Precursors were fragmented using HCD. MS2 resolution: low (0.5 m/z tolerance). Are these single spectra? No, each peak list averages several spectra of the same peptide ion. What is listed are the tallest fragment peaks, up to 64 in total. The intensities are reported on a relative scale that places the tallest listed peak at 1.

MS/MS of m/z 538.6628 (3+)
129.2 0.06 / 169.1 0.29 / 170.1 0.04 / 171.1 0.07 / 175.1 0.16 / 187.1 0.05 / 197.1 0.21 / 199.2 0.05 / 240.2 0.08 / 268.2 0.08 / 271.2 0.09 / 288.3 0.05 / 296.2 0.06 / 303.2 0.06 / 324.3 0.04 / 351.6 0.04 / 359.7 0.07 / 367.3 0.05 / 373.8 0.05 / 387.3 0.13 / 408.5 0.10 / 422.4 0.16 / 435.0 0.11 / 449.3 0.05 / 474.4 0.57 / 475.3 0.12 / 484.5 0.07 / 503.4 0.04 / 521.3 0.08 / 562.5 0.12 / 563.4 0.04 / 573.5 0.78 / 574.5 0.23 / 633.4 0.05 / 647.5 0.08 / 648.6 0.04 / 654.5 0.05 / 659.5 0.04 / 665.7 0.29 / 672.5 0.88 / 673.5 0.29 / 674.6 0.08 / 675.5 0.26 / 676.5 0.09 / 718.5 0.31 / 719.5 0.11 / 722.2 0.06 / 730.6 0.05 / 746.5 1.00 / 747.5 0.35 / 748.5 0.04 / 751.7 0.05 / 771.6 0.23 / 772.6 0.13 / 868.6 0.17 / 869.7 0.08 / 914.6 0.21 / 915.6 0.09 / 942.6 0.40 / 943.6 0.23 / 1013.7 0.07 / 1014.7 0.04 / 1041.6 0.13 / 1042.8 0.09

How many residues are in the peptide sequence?
Number of residues: 14.

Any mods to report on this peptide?
No, none to report.

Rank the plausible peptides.
YRELLAPVVVSVLR
Confidence: confident

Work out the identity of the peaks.
175.1 -> y1, 271.2 -> y2-17, 288.3 -> y2, 303.2 -> b2-17, 373.8 -> b6(2+), 387.3 -> y3, 422.4 -> b7(2+), 435.0 -> y8(2+), 449.3 -> b3, 474.4 -> y4, 475.3 -> y4 isotope, 573.5 -> y5, 574.5 -> y5 isotope, 647.5 -> a5, 654.5 -> y6-18, 672.5 -> y6, 673.5 -> y6 isotope, 675.5 -> b5, 676.5 -> b5 isotope, 718.5 -> a6, 746.5 -> b6, 747.5 -> b6 isotope, 771.6 -> y7, 772.6 -> y7 isotope, 868.6 -> y8, 869.7 -> y8 isotope, 942.6 -> b8, 943.6 -> b8 isotope, 1041.6 -> b9, 1042.8 -> b9 isotope

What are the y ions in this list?
y1, y2, y3, y4, y5, y6, y7 and y8.